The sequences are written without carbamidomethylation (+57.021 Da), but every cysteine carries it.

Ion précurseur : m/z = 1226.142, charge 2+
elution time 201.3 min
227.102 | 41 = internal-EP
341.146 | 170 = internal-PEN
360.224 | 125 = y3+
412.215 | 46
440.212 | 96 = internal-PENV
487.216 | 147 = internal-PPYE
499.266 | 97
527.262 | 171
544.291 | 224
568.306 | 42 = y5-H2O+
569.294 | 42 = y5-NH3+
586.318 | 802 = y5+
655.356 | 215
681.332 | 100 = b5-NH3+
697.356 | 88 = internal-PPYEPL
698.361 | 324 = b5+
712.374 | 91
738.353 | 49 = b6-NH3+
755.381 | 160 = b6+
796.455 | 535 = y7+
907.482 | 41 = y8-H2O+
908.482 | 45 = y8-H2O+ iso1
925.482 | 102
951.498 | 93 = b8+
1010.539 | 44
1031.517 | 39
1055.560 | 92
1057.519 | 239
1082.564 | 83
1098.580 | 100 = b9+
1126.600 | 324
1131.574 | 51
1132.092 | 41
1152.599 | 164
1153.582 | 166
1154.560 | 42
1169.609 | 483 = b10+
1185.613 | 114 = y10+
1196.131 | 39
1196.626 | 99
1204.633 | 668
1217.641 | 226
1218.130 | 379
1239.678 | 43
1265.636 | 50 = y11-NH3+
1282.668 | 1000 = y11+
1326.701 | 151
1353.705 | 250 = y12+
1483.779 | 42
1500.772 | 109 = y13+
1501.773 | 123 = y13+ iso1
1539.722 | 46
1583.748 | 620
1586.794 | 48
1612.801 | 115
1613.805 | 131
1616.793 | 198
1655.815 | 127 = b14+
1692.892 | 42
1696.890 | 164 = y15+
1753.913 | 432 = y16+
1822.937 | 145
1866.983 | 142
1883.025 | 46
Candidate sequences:
- [Carbamyl]-FLEHKGPVFAPPYEPLPENVK	80%
- FLEHK[Carbamyl]GPVFAPPYEPLPENVK	15%
These differ only in where the modification sits.
Protein match: DNA topoisomerase 1 (TOP1, P11387); Protein's organism: Homo sapiens; Neutral mass: 2450.269 Da

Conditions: The origin of the sample is Homo sapiens. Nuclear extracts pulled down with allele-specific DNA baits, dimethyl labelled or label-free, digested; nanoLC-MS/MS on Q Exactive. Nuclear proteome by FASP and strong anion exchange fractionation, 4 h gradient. enzyme=trypsin. How were the ions fragmented? By HCD.